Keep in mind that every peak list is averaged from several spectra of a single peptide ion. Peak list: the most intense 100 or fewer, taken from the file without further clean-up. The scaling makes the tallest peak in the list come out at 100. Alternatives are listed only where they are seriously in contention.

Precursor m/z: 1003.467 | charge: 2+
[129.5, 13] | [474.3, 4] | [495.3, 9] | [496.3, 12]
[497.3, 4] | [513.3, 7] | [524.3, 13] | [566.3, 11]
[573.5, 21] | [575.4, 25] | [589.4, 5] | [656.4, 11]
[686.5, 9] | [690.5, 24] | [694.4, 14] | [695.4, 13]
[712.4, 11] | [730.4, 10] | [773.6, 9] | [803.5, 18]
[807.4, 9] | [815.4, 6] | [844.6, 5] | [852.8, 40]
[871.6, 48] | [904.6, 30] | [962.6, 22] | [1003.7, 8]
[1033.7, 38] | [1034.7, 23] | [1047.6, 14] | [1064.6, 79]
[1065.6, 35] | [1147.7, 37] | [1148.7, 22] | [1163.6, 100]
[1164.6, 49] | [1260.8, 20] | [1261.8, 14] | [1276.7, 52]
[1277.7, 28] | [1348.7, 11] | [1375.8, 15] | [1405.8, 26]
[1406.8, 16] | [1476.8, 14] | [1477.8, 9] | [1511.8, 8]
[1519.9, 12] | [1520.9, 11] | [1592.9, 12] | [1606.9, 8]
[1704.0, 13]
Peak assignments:
513.3: b5-17
573.5: y10-18^2+ or a6
575.4: y5
690.5: y6
694.4: y12-18^2+
712.4: b7-18
730.4: b7
803.5: y7
815.4: a8
904.6: y8
1047.6: y9-17
1064.6: y9
1065.6: y9 isotope
1163.6: y10
1164.6: y10 isotope
1276.7: y11
1277.7: y11 isotope
1405.8: y12
1406.8: y12 isotope
1476.8: y13
1477.8: y13 isotope
Candidate peptides:
1) STPEDAEIVC(cam)TLDDIEAK, probability 99%
Elemental formula: C83H136N20O35S; Monoisotopic mass: 2004.9198 Da; Cleavages seen: 9 of 17; Order not shown by the fragments: S1-D5, D14-K18

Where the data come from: Sample: Zea mays. Precursor fragmentation: HCD. Low-resolution MS/MS; allow 0.5 m/z on fragment masses.